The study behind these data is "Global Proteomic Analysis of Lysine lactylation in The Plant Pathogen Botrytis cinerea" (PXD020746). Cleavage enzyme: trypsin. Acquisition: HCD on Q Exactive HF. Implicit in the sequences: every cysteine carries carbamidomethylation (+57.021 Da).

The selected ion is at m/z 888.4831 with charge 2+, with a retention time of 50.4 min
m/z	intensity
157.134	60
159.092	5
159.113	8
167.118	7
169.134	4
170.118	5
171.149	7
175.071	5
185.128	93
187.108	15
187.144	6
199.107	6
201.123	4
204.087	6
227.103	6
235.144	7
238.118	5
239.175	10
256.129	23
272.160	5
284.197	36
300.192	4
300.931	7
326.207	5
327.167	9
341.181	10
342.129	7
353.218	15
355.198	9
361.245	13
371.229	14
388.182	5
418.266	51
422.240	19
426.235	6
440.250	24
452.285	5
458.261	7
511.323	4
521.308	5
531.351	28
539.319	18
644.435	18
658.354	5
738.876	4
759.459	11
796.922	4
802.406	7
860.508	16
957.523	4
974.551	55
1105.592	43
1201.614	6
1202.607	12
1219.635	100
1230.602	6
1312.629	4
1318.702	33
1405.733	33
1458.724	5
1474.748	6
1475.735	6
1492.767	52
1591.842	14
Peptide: AIVSSVNMNTDLLGK[+86.0368]K - very likely
Modified residues: hydroxyisobutyrylation on K15; Elemental formula: C76H134N20O26S; Mass error: +1.0 ppm; Explained intensity: 80%; Backbone bonds with an ion: 13 of 15; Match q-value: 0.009
Peak identities: 157.134 a2; 159.113 int. VS-28; 167.118 b2-18; 175.071 int. SS; 185.128 b2; 187.108 int. VS; 272.160 int. GK[+86.0368]; 284.197 b3; 300.192 int. IVS; 353.218 b4-18; 361.245 y2; 371.229 b4; 388.182 int. SSVN; 418.266 y3; 440.250 b5-18; 458.261 b5; 531.351 y4; 539.319 b6-18; 644.435 y5; 759.459 y6; 802.406 b8; 860.508 y7; 957.523 y8-17; 974.551 y8; 1105.592 y9; 1201.614 y10-18; 1202.607 y10-17; 1219.635 y10; 1318.702 y11; 1405.733 y12; 1474.748 y13-18; 1475.735 y13-17; 1492.767 y13; 1591.842 y14